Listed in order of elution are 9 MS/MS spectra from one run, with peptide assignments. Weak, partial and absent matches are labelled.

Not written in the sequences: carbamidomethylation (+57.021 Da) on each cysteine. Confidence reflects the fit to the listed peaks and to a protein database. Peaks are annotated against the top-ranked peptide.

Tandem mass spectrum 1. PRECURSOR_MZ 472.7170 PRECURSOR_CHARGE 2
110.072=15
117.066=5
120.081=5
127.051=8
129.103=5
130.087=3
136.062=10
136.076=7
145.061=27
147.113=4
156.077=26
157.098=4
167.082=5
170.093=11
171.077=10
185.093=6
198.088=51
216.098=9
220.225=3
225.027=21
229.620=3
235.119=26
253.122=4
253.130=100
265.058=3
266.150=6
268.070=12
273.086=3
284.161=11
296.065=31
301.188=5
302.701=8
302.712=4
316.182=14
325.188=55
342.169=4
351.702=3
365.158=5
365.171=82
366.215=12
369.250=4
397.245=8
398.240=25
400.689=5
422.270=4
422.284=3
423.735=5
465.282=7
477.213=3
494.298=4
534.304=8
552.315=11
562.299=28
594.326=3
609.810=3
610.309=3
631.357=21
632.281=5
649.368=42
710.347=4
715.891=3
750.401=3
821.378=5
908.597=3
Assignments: 156.077 (y1 +H), 253.130 (y2 +P), 366.215 (y3 +L), 465.282 (y4 +V), 552.315 (y5 +S), 649.368 (y6 +P), 325.188 (y6²⁺), 225.027 (b2 +S(ph)G), 296.065 (b3 +A), 235.119 (y2-H2O), 534.304 (y5-H2O), 631.357 (y6-H2O), 316.182 (y6-H2O²⁺), 351.702 (y7-H2O²⁺), 127.051 (b2-H3PO4), 198.088 (b3-H3PO4), 594.326 (b7-H3PO4), 268.070 (a3), 157.098 (internal PS-CO), 167.082 (internal PS-H2O), 185.093 (internal PS), 266.150 (internal PSV-H2O), 284.161 (internal PSV), 397.245 (internal PSVL), 494.298 (internal PSVLP), 110.072 (imm. H)
Proposed sequence: S(ph)GAPSVLPH
Confidence in the match: medium, 75%
Not ruled out: SGAPS(ph)VLPH (very low, 25%)
The peaks do not settle the modification site.

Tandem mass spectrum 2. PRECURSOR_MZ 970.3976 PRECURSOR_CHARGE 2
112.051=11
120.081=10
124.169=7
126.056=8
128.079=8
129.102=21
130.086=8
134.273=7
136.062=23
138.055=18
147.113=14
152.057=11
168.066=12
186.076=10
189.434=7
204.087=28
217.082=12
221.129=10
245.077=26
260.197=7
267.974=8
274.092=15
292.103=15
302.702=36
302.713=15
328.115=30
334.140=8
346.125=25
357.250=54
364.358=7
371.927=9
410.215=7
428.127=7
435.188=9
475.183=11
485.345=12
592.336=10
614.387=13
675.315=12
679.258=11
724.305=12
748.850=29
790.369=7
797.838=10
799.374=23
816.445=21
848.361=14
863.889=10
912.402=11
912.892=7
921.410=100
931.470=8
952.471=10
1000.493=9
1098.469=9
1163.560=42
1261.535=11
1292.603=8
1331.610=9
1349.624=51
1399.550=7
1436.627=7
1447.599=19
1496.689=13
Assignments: 147.113 (y1 +K), 260.197 (y2 +L), 357.250 (y3 +P), 485.345 (y4 +K), 614.387 (y5 +E), 816.445 (y7 +SD), 931.470 (y8 +D), 1098.469 (y9 +S(ph)), 1261.535 (y10 +Y), 1447.599 (y12 +GE), 724.305 (y12²⁺), 797.838 (y13²⁺ +F), 848.361 (y14²⁺ +T), 245.077 (b2 +DE), 346.125 (b3 +T), 679.258 (b6 +FGE), 129.102 (y1-H2O), 130.086 (y1-NH3), 1000.493 (y9-H3PO4), 1163.560 (y10-H3PO4), 1292.603 (y11-H3PO4), 1349.624 (y12-H3PO4), 675.315 (y12-H3PO4²⁺), 1496.689 (y13-H3PO4), 748.850 (y13-H3PO4²⁺), 799.374 (y14-H3PO4²⁺), 863.889 (y15-H3PO4²⁺), 328.115 (b3-H2O), 475.183 (b4-H2O), 217.082 (a2), 921.410 (prec-H3PO4²⁺), 334.140 (internal FGE), 435.188 (internal ETFG), 120.081 (imm. F)
Proposed sequence: DETFGEYS(ph)DSDEKPLK
Confidence in the match: high, 99%

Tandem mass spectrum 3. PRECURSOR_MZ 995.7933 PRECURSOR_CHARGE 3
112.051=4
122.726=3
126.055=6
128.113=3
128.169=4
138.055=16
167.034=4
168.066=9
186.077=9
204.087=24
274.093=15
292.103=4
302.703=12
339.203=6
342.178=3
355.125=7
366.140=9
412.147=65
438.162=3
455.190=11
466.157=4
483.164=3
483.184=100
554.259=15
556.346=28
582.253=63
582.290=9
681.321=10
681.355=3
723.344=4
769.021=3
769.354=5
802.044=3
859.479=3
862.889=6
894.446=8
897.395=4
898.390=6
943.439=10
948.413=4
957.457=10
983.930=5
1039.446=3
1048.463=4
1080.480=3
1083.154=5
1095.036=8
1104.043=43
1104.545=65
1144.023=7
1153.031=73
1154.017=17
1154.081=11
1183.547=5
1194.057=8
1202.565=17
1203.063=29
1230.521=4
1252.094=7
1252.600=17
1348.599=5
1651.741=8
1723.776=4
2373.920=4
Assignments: 556.346 (y5), 723.344 (y6 +S(ph)), 957.457 (y8 +PH), 1183.547 (y10 +PE), 769.354 (y14²⁺), 1723.776 (y16 +GE), 948.413 (y18²⁺ +GD), 983.930 (y19²⁺ +A), 1153.031 (y22²⁺ +PLQ), 1202.565 (y23²⁺ +V), 1252.094 (y24²⁺ +V), 355.125 (b3 +(pyro)-QEN), 412.147 (b4 +G), 483.184 (b5 +A), 582.253 (b6 +V), 681.321 (b7 +V), 859.479 (y8-H3PO4), 1039.446 (y20-NH3²⁺), 1104.043 (y22-H3PO4²⁺), 1144.023 (y22-H2O²⁺), 1194.057 (y23-NH3²⁺), 466.157 (b5-NH3), 455.190 (a5), 554.259 (a6), 339.203 (internal PLQ), 342.178 (internal NGAV), 582.290 (internal PLQAGD), 1104.545 (y22-H3PO4²⁺ isotope), 1203.063 (y23²⁺ isotope), 1252.600 (y24²⁺ isotope)
Proposed sequence: (pyro)-QENGAVVPLQAGDGEEGPAPEPHS(ph)PPSKK
Confidence in the match: fairly high, 90%

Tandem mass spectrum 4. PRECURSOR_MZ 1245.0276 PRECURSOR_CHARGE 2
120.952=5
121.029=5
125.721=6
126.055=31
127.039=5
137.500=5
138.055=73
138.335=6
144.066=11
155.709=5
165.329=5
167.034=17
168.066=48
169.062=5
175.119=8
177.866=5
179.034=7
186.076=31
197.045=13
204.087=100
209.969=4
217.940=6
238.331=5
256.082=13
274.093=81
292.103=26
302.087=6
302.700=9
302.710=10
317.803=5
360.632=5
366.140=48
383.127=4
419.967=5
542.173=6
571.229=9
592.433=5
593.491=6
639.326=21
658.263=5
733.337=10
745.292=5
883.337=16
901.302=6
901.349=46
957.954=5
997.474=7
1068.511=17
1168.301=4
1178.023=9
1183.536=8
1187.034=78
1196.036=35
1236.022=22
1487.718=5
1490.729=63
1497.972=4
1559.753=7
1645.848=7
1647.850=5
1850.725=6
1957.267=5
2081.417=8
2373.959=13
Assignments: 175.119 (y1 +R), 639.326 (y5), 997.474 (y9), 1068.511 (y10 +A), 1183.536 (y11 +D), 1490.729 (y14 +PPI), 571.229 (b5), 658.263 (b6 +S), 745.292 (b7 +S), 1850.725 (b18), 1559.753 (y15-H3PO4), 901.349 (b9-H3PO4), 1196.036 (prec-H3PO4²⁺), 1236.022 (prec-H2O²⁺)
Proposed sequence: TATCHSSSS(ph)PPIDAASAEPYGFR
Confidence in the match: medium, 80%
Not ruled out: TATCHSSS(ph)SPPIDAASAEPYGFR (very low, 5%)
The peaks do not settle the modification site.

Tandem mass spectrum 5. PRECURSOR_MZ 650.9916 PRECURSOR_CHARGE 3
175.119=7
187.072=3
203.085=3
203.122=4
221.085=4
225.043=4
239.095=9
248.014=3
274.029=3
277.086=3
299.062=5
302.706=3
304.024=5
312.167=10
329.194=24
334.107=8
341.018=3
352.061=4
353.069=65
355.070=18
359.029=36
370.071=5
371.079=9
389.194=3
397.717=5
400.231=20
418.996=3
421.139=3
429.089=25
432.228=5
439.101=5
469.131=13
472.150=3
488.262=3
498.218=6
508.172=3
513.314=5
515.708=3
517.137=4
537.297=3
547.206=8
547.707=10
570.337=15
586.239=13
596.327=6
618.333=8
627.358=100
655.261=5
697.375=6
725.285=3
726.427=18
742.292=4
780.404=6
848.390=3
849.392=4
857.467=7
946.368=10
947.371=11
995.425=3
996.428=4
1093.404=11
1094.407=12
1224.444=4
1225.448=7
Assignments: 175.119 (y1 +R), 596.327 (y6), 697.375 (y7 +T), 397.717 (y8²⁺ +P), 780.404 (b7), 432.228 (y9-H3PO4²⁺), 537.297 (y11-H3PO4²⁺), 618.333 (prec-H3PO4³⁺)
Proposed sequence: APVHFVEPLS(ph)PTGVAGHR
Confidence in the match: fairly high, 90%

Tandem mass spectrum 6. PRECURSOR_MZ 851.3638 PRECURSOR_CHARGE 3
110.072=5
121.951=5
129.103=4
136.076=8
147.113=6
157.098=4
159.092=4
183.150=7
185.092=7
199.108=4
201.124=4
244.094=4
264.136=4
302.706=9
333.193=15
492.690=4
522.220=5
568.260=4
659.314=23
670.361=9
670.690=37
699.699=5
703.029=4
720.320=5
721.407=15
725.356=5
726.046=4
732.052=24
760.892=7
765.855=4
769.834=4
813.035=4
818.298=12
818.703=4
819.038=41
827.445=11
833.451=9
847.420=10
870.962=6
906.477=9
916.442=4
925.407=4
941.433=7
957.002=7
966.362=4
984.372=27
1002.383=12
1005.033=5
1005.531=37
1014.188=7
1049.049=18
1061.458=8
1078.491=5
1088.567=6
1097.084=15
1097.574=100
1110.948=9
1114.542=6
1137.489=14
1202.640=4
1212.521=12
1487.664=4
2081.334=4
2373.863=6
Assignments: 147.113 (y1 +K), 333.193 (y2 +W), 925.407 (y7), 1137.489 (y9 +PD), 725.356 (b6), 941.433 (b8 +SE), 1078.491 (b9 +H), 568.260 (b10²⁺ +G), 129.103 (y1-H2O), 1061.458 (b9-NH3), 659.314 (b12-H3PO4²⁺), 201.124 (a2), 818.703 (prec-H3PO4³⁺), 110.072 (imm. H), 159.092 (imm. W)
Proposed sequence: DIQRPDSEHGLS(ph)PDSENFDWK
Confidence in the match: fairly high, 90%

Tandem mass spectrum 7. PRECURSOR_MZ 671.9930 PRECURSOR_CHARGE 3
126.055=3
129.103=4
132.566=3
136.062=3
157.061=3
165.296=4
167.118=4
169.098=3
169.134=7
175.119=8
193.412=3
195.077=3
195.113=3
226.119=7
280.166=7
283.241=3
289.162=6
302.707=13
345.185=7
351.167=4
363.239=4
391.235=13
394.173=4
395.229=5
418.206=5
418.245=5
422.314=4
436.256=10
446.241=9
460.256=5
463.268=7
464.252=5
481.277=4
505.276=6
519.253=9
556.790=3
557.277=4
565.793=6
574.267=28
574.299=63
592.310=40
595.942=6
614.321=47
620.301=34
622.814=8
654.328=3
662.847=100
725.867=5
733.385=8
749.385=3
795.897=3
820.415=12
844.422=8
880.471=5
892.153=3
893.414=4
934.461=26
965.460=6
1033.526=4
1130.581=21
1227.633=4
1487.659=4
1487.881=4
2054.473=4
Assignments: 175.119 (y1 +R), 289.162 (y2 +N), 418.206 (y3 +E), 519.253 (y4 +T), 620.301 (y5 +T), 733.385 (y6 +L), 820.415 (y7 +S), 934.461 (y8 +N), 1033.526 (y9 +V), 1130.581 (y10 +P), 565.793 (y10²⁺), 1227.633 (y11 +P), 614.321 (y11²⁺), 662.847 (y12²⁺ +P), 880.471 (y16²⁺), 556.790 (y10-H2O²⁺), 557.277 (y10-NH3²⁺), 654.328 (y12-NH3²⁺), 157.061 (b2-H3PO4), 351.167 (b4-H3PO4), 464.252 (b5-H3PO4), 592.310 (b6-H3PO4), 167.118 (internal PP-CO), 195.113 (internal PP), 226.119 (internal QP), 391.235 (internal PPPV), 436.256 (internal PPLQ), 505.276 (internal PPPVN)
Proposed sequence: SS(ph)PPLQPPPVNSLTTENR
Confidence in the match: low, 50%
Not ruled out: S(ph)SPPLQPPPVNSLTTENR (low, 45%)
The peaks do not settle the modification site.

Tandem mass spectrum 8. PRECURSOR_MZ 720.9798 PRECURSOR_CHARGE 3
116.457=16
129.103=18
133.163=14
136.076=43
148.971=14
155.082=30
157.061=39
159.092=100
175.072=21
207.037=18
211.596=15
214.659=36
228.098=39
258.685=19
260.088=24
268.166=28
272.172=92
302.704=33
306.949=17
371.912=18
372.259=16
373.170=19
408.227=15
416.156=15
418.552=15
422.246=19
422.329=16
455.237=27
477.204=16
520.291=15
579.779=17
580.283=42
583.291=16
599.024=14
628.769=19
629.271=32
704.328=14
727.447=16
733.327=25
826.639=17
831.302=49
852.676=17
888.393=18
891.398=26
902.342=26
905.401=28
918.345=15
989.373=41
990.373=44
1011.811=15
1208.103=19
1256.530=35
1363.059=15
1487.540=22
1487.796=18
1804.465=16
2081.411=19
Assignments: 272.172 (y2 +PR), 831.302 (y6), 416.156 (y6²⁺), 902.342 (y7 +A), 989.373 (y8 +S), 1256.530 (y11 +PGL), 628.769 (y11²⁺), 175.072 (b2 +SS), 905.401 (b9), 455.237 (y4-H3PO4), 733.327 (y6-H3PO4), 891.398 (y8-H3PO4), 579.779 (y11-H3PO4²⁺), 157.061 (b2-H2O), 228.098 (b3-H2O), 155.082 (internal PG), 260.088 (internal SGD), 268.166 (internal PGL), 373.170 (internal SGDI), 136.076 (imm. Y), 159.092 (imm. W), 990.373 (y8 isotope)
Proposed sequence: SSATSGDIWPGLSAYDNS(ph)PR
Confidence in the match: fairly high, 90%

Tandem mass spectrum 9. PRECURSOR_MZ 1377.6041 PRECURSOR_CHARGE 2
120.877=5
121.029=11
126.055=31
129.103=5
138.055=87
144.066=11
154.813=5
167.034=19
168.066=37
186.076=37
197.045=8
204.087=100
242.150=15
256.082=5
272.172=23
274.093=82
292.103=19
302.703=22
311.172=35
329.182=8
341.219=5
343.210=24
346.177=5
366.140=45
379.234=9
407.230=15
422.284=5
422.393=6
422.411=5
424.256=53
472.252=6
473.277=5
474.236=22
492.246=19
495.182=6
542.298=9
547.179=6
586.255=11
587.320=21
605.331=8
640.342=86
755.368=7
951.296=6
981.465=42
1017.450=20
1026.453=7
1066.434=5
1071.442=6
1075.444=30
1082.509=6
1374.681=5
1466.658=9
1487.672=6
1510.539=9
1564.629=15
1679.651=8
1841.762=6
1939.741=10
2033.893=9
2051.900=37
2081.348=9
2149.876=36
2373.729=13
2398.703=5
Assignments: 272.172 (y2 +PR), 343.210 (y3 +A), 472.252 (y4 +E), 640.342 (y6 +PA), 755.368 (y7 +D), 981.465 (y9 +PE), 1082.509 (y10 +T), 1564.629 (y16), 1679.651 (y17 +D), 1939.741 (y19 +ME), 2149.876 (y21 +PI), 1075.444 (y21²⁺), 242.150 (b3 +GAI), 492.246 (b5 +YS), 605.331 (b6 +I), 1466.658 (y16-H3PO4), 1841.762 (y19-H3PO4), 2051.900 (y21-H3PO4), 1026.453 (y21-H3PO4²⁺), 1066.434 (y21-H2O²⁺), 474.236 (b5-H2O), 587.320 (b6-H2O), 586.255 (internal PIMED)
Proposed sequence: GAIYSIPIMEDGGGGSS(ph)TPEDPAEAPR
Confidence in the match: low, 55%
Not ruled out: GAIYSIPIMEDGGGGS(ph)STPEDPAEAPR (very low, 30%); GAIYSIPIMEDGGGGSST(ph)PEDPAEAPR (very low, 10%)
The peaks do not settle the modification site.

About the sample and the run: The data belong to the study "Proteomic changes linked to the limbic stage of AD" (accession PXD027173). The sample analysed here came from Homo sapiens. Sample details: material: brain tissue, hippocampal formation; clinical group: Alzheimer's disease (Braak stage III-IV); extract: Fe(III)-IMAC phosphopeptide enrichment. The proteins underwent trypsin digestion. Which instrument and fragmentation? Q Exactive HF and HCD.